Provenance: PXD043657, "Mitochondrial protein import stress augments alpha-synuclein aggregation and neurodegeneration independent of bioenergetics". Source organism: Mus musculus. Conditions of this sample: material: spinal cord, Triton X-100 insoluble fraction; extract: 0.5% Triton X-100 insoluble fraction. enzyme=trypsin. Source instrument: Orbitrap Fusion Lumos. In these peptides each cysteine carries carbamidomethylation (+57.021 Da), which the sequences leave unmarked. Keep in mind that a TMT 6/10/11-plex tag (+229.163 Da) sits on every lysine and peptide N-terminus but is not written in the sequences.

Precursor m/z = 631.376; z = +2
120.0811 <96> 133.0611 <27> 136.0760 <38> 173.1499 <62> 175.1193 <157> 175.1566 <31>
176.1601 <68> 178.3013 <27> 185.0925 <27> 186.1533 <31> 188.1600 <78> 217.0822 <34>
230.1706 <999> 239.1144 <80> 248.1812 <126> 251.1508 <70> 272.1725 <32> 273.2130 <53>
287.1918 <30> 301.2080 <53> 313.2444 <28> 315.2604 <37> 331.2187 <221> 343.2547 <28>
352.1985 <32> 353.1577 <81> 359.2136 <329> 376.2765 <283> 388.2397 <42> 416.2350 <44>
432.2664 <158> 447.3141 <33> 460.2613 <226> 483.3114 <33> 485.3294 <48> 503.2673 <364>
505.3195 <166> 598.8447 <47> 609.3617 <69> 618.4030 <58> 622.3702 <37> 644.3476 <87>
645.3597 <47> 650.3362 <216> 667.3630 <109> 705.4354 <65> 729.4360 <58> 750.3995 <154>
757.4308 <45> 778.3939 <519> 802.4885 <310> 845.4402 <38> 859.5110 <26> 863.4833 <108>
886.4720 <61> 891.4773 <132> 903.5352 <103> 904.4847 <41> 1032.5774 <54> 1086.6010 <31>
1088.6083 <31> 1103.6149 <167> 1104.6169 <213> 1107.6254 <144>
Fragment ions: [(230.17, "intact tag"), (331.22, "a1"), (359.21, "b1"), (376.28, "y1"), (432.27, "a2"), (460.26, "b2"), (505.32, "y2"), (618.40, "y3"), (622.37, "precursor-H2O++"), (644.35, "b4"), (705.44, "y4"), (729.44, "a5"), (757.43, "b5"), (802.49, "y5"), (886.47, "b6"), (903.54, "y6")]
Likeliest peptide: ETPSIEK
Certainty: 99%
Mods: only the fixed ones
Elemental formula: C50[13C]8H98N10[15N]2O18
Calculated monoisotopic mass: 1260.7331 Da
Cleavages seen: 6 of 6
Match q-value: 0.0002